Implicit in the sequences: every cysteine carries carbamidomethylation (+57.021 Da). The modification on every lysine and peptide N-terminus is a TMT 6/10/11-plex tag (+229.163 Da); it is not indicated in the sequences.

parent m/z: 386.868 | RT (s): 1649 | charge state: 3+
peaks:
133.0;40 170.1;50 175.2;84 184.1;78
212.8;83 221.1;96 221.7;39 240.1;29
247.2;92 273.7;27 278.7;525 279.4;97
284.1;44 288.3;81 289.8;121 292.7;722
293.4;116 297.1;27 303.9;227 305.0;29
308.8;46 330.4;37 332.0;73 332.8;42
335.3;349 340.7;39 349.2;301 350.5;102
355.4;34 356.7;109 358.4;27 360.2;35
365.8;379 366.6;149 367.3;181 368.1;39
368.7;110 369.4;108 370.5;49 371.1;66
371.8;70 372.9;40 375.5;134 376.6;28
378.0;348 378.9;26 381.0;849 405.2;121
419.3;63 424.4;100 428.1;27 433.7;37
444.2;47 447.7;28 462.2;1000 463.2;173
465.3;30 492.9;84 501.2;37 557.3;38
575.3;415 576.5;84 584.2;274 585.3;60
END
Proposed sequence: HGCLGTER (very strong)
Modifications: only the fixed ones
Calculated monoisotopic mass: 1157.5814 Da
Explained intensity: 56%
Bond coverage: 6 of 7
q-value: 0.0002
Observed mass: 1157.582 Da
Stretches of unproven order: T6-E7
Annotation: 462.2 y4 | 381.0 precursor-H2O+++ | 292.7 b3++ | 575.3 y5 | 378.0 b5++ | 349.2 b4++ | 584.2 b3 | 367.3 b1 | 463.2 y4 isotope | 405.2 y3 | 424.4 b2 | 175.2 y1 | 492.9 b7++ | 576.5 y5 isotope | 212.8 b2++ | 288.3 y5++ | 585.3 b3 isotope | 368.1 b1 isotope

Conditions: Sample origin: Paratrimastix pyriformis. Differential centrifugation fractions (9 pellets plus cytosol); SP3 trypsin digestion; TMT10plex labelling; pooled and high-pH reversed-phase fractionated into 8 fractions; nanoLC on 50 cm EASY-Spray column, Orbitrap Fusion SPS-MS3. Recorded for this sample: material: cells; tmt channels: differential centrifugation subcellular fractions (LOPIT). Digestion enzyme: trypsin. Spectra were acquired by CID fragmentation; the instrument was Orbitrap Fusion. Fragment masses are of low resolution, good to about 0.5 m/z.